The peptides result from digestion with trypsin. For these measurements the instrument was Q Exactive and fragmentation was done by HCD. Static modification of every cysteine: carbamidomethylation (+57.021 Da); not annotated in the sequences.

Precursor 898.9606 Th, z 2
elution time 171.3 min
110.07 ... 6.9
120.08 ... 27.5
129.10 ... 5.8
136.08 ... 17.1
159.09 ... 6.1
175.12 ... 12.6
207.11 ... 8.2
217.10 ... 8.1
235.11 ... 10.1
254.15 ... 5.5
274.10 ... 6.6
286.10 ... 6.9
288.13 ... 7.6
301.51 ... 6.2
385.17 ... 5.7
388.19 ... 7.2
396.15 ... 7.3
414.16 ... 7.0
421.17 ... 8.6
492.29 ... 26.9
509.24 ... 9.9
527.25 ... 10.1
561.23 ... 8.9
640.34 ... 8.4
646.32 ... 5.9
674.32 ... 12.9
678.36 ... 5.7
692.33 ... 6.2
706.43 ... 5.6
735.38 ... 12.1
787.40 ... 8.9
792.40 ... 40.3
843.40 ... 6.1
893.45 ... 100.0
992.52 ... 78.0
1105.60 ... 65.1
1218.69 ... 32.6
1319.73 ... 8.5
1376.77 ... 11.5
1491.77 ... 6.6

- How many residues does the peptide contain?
  The peptide has 18 residues.

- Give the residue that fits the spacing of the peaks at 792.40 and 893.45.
  The step is 101.05; threonine (T) has residue mass 101.05 and matches it.

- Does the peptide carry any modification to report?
  No, there is none to report.

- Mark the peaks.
  175.12 -> y(1), 492.29 -> y(4), 678.36 -> y(6), 735.38 -> y(7), 792.40 -> y(8), 893.45 -> y(9), 992.52 -> y(10), 1105.60 -> y(11), 1218.69 -> y(12), 1319.73 -> y(13), 1376.77 -> y(14), 235.11 -> b(2), 421.17 -> b(4), 692.33 -> b(7), 217.10 -> b(2)-H2O, 288.13 -> b(3)-H2O, 561.23 -> b(6)-H2O, 674.32 -> b(7)-H2O, 787.40 -> b(8)-H2O, 207.11 -> a(2), 274.10 -> SAD internal, 120.08 -> immonium F

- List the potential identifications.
  FSADGTLLVTGGADGFLR, 99%

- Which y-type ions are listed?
  y1, y4, y6, y7, y8, y9, y10, y11, y12, y13 and y14.

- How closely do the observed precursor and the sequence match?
  The m/z should be 898.9625 in theory, so the error is -2.1 ppm.

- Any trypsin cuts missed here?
  No.

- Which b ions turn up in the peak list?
  b2, b4 and b7.